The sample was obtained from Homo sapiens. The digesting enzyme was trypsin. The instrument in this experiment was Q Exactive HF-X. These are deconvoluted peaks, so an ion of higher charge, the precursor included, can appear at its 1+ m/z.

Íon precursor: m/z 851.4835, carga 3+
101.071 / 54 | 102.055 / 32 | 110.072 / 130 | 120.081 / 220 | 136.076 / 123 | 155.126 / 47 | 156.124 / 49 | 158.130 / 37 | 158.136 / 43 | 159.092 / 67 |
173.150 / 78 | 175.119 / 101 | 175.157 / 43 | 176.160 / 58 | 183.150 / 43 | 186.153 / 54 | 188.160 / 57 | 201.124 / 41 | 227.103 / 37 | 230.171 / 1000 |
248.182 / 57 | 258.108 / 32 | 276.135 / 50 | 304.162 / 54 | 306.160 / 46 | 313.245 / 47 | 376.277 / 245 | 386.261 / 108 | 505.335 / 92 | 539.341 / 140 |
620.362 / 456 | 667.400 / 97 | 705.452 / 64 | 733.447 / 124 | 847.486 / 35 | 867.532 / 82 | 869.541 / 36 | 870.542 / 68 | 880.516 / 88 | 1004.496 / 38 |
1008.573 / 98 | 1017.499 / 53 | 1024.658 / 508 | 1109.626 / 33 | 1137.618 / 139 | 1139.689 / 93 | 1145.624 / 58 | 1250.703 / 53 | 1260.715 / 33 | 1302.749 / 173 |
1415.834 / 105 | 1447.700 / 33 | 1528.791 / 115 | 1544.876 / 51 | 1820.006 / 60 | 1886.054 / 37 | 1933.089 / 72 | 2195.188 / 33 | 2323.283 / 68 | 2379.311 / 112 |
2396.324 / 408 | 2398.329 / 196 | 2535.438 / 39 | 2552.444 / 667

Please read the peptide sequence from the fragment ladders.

A neutral mass of 2551.429 Da follows from the precursor at m/z 851.4835 with charge 3+.

y series (read from the C-terminus; start 19.018, water plus a proton):
y1 376.277: +357.259 = K(+229.16)
y2 539.341: +163.064 = Y
y3 667.400: +128.059 = Q
y4 1024.658: +357.258 = K(+229.16)
y5 1139.689: +115.031 = D
y6 1302.749: +163.060 = Y
y7 1415.834: +113.085 = L/I
y8 1544.876: +129.042 = E
y10 1820.006: +275.130 = a gap (could be F + Q, in either order)
y11 1933.089: +113.083 = L/I
From the end of the y ladder to the whole peptide (MH+): 619.35 = a stretch of undetermined residues

b ladder, read from the N-terminal end, beginning with a proton (1.007):
b2 505.335: +504.328 = a gap (could be F + K(+229.16), in either order)
b3 620.362: +115.027 = D
b4 733.447: +113.085 = L/I
b5 880.516: +147.069 = F
b6 1008.573: +128.057 = Q
b7 1137.618: +129.045 = E
b8 1250.703: +113.085 = L/I
b10 1528.791: +278.088 = a gap (could be D + Y, or M + M(+15.99), in either order)
b11 1886.054: +357.263 = K(+229.16)
(MH+ - H2O) less the final b ion: 648.37 = a stretch of undetermined residues

The steps fix <504.328>DLFQELYDK[TMT6plex]QYK[TMT6plex], where a mass stands for residues that they leave open. L = Leu or Ile.

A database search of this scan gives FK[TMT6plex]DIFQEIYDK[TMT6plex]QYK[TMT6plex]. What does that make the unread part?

The gap of 504.328 is FK[TMT6plex], calculated 504.326.
Total: 2551.429 Da calculated, 2551.429 Da from the precursor.

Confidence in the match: very high
What each peak is: imm. Q at 101.07, imm. E at 102.06, imm. F at 120.08, imm. Y at 136.08, whole tag at 230.17, int. QE at 258.11, int. FQ at 276.14, y1 at 376.28, b2 at 505.34, y2 at 539.34, b3 at 620.36, y3 at 667.40, a4 at 705.45, b4 at 733.45, b5 at 880.52, b6 at 1008.57, y4 at 1024.66, a7 at 1109.63, b7 at 1137.62, y5 at 1139.69, b8 at 1250.70, y6 at 1302.75, y7 at 1415.83, b10 at 1528.79, y8 at 1544.88, y10 at 1820.01, b11 at 1886.05, y11 at 1933.09, precursor at 2552.44